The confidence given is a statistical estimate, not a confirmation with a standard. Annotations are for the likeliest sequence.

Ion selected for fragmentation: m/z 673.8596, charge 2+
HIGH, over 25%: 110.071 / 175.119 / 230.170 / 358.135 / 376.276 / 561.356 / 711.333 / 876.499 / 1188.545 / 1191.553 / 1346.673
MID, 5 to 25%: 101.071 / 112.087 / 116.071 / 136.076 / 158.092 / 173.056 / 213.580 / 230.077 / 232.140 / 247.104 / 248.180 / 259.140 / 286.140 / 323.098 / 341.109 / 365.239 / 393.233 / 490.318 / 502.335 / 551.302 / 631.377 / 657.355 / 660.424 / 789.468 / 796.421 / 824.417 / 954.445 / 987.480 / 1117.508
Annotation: 101.07 imm(Q), 230.08 b2, 230.17 intact tag, 341.11 b3-NH3, 358.14 b3, 376.28 y1, 490.32 y2, 561.36 y3, 660.42 y4, 789.47 y5, 876.50 y6
Shortlist: {"DNQLSEVANK(tmt)": "high"}
Elemental formula: C53[13C]4H96N15[15N]O21
Calculated mass: 1345.7040 Da
Precursor error: +0.4 ppm
Protein match: Nucleolar and coiled-body phosphoprotein 1 (NOLC1, Q14978)
Taxon: Homo sapiens
Measured neutral mass: 1345.705 Da

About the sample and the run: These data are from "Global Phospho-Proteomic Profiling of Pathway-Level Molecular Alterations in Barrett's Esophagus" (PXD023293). Sample from Homo sapiens. Conditions of this sample: material: esophageal biopsy; multiplexed: Barrett's esophagus, paired adjacent normal and non-Barrett's control biopsies. Cleavage enzyme: trypsin. Which instrument? Q Exactive HF-X. Fragment m/z values are singly charged equivalents where a charge could be assigned, and as recorded otherwise.